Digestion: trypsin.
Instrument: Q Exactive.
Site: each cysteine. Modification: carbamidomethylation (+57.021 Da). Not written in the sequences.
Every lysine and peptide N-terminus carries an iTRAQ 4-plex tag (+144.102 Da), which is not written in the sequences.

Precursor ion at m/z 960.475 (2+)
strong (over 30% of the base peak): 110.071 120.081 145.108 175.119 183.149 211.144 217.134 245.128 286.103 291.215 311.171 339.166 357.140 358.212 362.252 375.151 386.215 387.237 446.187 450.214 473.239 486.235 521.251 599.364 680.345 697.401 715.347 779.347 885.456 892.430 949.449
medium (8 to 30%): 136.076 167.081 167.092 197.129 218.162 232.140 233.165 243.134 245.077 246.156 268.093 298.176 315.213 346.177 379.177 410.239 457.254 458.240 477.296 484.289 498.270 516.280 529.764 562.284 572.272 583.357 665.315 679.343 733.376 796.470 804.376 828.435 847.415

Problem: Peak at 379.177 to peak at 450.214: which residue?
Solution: The gap is 71.037, which matches alanine (A), residue mass 71.037.

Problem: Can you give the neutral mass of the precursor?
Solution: 1918.935 Da, from (m/z − 1.00728) × 2.

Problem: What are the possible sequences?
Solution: SM[Oxidation]AASGNLGHTPFLDEL (prob. 90%)

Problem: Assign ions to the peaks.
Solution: 110.071 (H immonium); 120.081 (F immonium); 145.108 (tag ion); 232.140 (b1); 243.134 (y2-H2O); 346.177 (int(TPF)); 358.212 (int(PFL)); 379.177 (b2); 386.215 (b3-CH4SO); 450.214 (b3); 457.254 (b4-CH4SO); 473.239 (int(PFLD)); 521.251 (b4); 715.347 (b7-CH4SO); 733.376 (y6); 779.347 (b7); 828.435 (b8-CH4SO); 885.456 (b9-CH4SO); 892.430 (b8); 949.449 (b9)

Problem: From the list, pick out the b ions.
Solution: b1, b2, b3, b4, b7, b8 and b9.